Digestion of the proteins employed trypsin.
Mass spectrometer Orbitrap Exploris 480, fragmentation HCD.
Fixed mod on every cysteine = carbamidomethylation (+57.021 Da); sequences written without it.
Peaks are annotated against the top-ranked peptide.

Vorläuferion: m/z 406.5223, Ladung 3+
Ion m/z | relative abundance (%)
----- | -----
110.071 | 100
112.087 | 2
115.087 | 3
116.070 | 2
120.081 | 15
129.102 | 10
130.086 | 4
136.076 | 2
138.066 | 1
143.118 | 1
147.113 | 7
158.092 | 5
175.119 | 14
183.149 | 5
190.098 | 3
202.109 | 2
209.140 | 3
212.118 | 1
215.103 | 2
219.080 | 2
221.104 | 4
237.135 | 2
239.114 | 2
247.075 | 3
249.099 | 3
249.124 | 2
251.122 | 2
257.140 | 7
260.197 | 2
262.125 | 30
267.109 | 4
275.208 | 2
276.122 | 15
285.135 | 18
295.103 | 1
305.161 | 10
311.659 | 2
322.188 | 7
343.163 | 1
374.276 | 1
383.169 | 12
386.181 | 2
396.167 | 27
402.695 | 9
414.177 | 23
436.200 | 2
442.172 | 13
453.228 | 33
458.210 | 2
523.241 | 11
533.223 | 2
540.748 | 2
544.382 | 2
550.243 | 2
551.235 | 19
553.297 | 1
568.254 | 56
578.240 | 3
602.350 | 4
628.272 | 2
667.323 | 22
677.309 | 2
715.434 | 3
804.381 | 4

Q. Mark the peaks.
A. {"immonium H": 110.071, "immonium R-NH3": 112.087, "immonium F": 120.081, "y1-NH3": 158.092, "y1": 175.119, "internal-HV-CO": 209.140, "internal-VD": 215.103, "internal-DM-CO": 219.080, "internal-HV": 237.135, "internal-EH-CO": 239.114, "internal-DM": 247.075, "internal-EH-H2O": 249.099, "a2": 257.140, "internal-EH": 267.109, "b4^2": 276.122, "b2": 285.135, "y2-NH3": 305.161, "y2": 322.188, "b6^2": 383.169, "a3": 386.181, "b3-H2O": 396.167, "y6^2": 402.695, "b3": 414.177, "y3-NH3": 436.200, "y3": 453.228, "y7-H2O^2": 458.210, "a4": 523.241, "b4-H2O": 533.223, "y8^2": 540.748, "y4-H2O": 550.243, "b4": 551.235, "y4": 568.254, "y5": 667.323, "y6": 804.381}

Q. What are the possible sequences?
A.
1) HFEHVDMFR (99%)

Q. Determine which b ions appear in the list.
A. b2, b3, b4 and b6.

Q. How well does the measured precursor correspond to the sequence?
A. Referenced to the computed m/z of 406.5222, the error is +0.3 ppm.